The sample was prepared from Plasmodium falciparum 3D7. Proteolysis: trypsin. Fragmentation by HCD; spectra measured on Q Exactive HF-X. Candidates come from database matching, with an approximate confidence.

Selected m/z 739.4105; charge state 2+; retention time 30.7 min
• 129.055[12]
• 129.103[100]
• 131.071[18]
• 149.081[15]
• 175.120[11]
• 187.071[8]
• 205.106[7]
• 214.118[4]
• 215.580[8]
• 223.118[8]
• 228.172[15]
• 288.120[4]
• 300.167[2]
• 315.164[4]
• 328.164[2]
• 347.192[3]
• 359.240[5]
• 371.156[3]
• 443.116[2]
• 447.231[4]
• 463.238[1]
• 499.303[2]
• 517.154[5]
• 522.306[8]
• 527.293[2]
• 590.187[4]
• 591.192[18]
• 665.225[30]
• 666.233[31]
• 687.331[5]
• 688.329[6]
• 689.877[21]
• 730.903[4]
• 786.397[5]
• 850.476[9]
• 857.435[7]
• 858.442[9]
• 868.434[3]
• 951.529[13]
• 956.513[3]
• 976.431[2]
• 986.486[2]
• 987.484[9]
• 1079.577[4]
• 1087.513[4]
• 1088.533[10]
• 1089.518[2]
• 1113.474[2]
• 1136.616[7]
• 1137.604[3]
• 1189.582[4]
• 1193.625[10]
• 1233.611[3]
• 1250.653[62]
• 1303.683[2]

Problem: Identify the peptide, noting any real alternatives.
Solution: VKGGGQTSQIYAIR (prob. 99%)

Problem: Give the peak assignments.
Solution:
mz,ion
175.12,y1
359.24,y3
522.31,y4
850.48,y7
951.53,y8
1079.58,y9
1136.62,y10
1193.63,y11
1250.65,y12
689.88,y13^2
228.17,b2
527.29,b6
956.51,b10
1303.68,b13
1233.61,y12-17
499.30,a6
730.90,parent-17^2
300.17,internal-KGGG

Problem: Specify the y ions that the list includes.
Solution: y1, y3, y4, y7, y8, y9, y10, y11, y12 and y13.

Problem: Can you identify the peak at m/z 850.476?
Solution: Ion: y7. m/z: 850.476. Corresponds to the last 7 residues (SQIYAIR), charge 1+.